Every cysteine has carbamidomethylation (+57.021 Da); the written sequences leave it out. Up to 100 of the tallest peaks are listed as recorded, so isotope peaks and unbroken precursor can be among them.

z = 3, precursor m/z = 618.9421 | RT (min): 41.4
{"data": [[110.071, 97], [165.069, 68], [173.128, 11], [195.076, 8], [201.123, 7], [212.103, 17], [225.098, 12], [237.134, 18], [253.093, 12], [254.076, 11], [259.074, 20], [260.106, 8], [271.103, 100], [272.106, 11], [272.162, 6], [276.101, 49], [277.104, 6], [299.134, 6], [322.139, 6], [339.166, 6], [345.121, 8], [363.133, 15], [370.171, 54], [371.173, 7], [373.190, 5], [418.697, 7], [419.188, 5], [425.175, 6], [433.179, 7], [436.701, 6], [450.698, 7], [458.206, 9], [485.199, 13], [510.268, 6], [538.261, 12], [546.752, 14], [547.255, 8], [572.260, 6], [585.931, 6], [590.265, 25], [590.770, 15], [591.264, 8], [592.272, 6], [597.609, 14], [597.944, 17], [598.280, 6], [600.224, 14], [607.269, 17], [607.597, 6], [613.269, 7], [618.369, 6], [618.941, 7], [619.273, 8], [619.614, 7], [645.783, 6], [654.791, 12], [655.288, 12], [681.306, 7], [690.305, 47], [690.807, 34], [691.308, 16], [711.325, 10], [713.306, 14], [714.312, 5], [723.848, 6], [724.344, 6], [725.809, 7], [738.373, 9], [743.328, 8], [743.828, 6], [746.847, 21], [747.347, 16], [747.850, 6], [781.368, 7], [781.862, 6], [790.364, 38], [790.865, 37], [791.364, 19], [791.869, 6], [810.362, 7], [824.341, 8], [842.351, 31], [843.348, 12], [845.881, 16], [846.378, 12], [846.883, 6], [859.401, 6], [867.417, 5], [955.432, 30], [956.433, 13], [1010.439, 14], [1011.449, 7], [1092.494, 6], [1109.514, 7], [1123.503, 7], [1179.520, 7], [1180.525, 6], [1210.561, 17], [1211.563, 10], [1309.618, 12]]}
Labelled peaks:
  271.103 y2
  370.171 y3
  485.199 y4
  600.224 y5
  713.306 y6
  842.351 y7
  955.432 y8
  1092.494 y9
  546.752 y9^2
  1179.520 y10
  590.265 y10^2
  654.791 y11^2
  690.305 y12^2
  746.847 y13^2
  790.364 y14^2
  276.101 b2
  363.133 b3
  450.698 b8^2
  743.328 b13^2
  253.093 y2-H2O
  824.341 y7-H2O
  645.783 y11-H2O^2
  681.306 y12-H2O^2
  845.881 y15-NH3^2
  212.103 b2-CH4SO
  259.074 b2-NH3
  299.134 b3-CH4SO
  345.121 b3-H2O
  458.206 b4-H2O
  597.609 prec-CH4SO^3
  613.269 prec-NH3^3
  618.941 prec^3
  173.128 internal SI-CO
  201.123 internal SI
  225.098 internal SH
  237.134 internal VH
  272.162 internal SIA
  425.175 internal AESH
  110.071 immonium H
  272.106 y2+i
  277.104 b2+i
  371.173 y3+i
  547.255 y9^2+i
  590.770 y10^2+i
  597.944 prec-CH4SO^3+i
  598.280 prec-CH4SO^3+2i
  619.273 prec^3+i
  655.288 y11^2+i
  690.807 y12^2+i
  691.308 y12^2+2i
  714.312 y6+i
  743.828 b13^2+i
  747.347 y13^2+i
  747.850 y13^2+2i
  790.865 y14^2+i
  791.364 y14^2+2i
  791.869 y14^2+3i
  843.348 y7+i
  846.378 y15-NH3^2+i
  846.883 y15-NH3^2+2i
  956.433 y8+i
  1180.525 y10+i
Peptide: M(+15.99)QSIAESHLELDDVHD (secure)
Mods: oxidation on M1 | Molecular formula: C76H119N21O31S | Calculated mass: 1853.8102 Da | Precursor error: -3.1 ppm | Matched intensity: 75% | Protein: Gamma-tubulin complex component 5 (TUBGCP5, Q96RT8) | Protein positions: 628-643 | Organism: Homo sapiens

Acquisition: The sample was prepared from Homo sapiens. How were the ions fragmented? By HCD.